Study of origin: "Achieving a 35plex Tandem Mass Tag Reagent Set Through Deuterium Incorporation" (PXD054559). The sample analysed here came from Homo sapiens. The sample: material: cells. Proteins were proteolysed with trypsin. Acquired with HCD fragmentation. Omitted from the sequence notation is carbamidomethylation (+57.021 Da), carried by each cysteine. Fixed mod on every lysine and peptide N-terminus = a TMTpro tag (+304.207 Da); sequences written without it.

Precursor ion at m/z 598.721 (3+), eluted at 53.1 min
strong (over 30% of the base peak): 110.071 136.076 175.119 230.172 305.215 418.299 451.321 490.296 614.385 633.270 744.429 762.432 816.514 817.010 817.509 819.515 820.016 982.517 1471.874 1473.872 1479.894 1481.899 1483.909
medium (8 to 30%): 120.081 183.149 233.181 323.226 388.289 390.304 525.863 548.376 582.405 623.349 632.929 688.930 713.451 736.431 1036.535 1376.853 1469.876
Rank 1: ITVKLTIQNR
Estimated probability: 0.99
Chemical formula: C68[13C]14H146N18[15N]4O21 | Monoisotopic mass: 1793.1384 Da | Backbone bonds with an ion: 5 of 9 | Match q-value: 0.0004 | Protein's organism: Homo sapiens
Explained peaks:
175.119 → y1
418.299 → b1
744.429 → y6
305.215 → intact tag
688.930 → y9(2+)
525.863 → b4(2+)
1376.853 → y9
632.929 → b6(2+)
390.304 → a1
582.405 → b5(2+)